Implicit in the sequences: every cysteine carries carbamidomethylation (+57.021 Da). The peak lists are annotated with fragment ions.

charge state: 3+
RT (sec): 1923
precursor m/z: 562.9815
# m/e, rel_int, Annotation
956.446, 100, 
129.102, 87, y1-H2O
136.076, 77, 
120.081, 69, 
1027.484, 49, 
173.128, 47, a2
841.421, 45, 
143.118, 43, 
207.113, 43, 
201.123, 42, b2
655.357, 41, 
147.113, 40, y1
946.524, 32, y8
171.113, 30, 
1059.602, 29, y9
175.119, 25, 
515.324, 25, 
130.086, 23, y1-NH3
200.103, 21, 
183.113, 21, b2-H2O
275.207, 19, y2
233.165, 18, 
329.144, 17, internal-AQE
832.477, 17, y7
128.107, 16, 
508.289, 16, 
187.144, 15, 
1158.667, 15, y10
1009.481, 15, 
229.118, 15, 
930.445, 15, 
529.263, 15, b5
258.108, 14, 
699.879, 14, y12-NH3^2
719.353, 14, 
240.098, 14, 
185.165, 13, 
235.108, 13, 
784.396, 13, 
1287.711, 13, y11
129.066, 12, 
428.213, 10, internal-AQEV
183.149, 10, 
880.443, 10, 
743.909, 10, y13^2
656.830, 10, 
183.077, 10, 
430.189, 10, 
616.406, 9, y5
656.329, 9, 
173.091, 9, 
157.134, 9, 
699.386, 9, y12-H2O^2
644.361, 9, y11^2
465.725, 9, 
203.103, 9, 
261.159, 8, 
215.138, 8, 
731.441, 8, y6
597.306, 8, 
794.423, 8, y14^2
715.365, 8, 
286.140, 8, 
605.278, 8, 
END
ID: VTAQEVINTDLLDKK (99%)
Theoretical neutral mass: 1685.9200 Da; Precursor error: +1.6 ppm; Intensity explained: 35%; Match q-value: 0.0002

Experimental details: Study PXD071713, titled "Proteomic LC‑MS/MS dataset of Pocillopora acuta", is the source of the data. In terms of species, the sample is from Pocillopora acuta. The sample: material: whole larvae (pool of 10); time: stage 4 settler. Proteolytic enzyme: trypsin. Setup: Q Exactive HF, HCD.